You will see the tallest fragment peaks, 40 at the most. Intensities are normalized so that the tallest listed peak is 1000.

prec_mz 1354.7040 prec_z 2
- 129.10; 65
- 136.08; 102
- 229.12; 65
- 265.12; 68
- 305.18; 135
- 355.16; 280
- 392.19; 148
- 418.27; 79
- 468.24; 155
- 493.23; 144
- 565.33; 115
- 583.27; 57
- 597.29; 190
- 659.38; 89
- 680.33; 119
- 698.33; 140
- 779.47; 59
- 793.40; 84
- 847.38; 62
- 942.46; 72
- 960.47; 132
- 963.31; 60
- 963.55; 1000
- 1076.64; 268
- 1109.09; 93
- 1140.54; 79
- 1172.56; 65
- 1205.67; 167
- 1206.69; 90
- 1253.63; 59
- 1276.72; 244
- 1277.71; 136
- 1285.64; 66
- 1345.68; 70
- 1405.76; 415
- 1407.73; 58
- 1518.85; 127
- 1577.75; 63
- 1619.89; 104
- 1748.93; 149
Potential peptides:
1. DLYTPEQIETIEAEIPSTLFISAK [confident]
Modifications: none | Theoretical neutral mass: 2707.3844 Da | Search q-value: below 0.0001 | Organism: Cellulophaga lytica | Neutral mass: 2707.393 Da | Order taken from the database: D1-L2, P5-Q7, P16-S17, T18-L19, S22-K24
Matched peaks:
- 305.18: y3+
- 418.27: y4+
- 565.33: y5+
- 779.47: y7+
- 963.55: y9+
- 1076.64: y10+
- 1205.67: y11+
- 1276.72: y12+
- 1405.76: y13+
- 1518.85: y14+
- 1619.89: y15+
- 1748.93: y16+
- 229.12: b2+
- 392.19: b3+
- 493.23: b4+
- 847.38: b7+
- 960.47: b8+
- 129.10: y1-H2O+
- 942.46: b8-H2O+
- 1172.56: b10-H2O+
- 1285.64: b11-H2O+
- 1345.68: parent-H2O++
- 265.12: int YT
- 355.16: int PEQ
- 468.24: int PEQI
- 597.29: int PEQIE
- 659.38: int PSTLFI
- 698.33: int PEQIET
- 136.08: imm. Y

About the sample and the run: Species listed for the study: Cellulophaga lytica and Pseudosulfitobacter pseudonitzschiae. Protein digestion was performed with trypsin. Peptides were fragmented with HCD and the spectra were recorded on Orbitrap Exploris 480.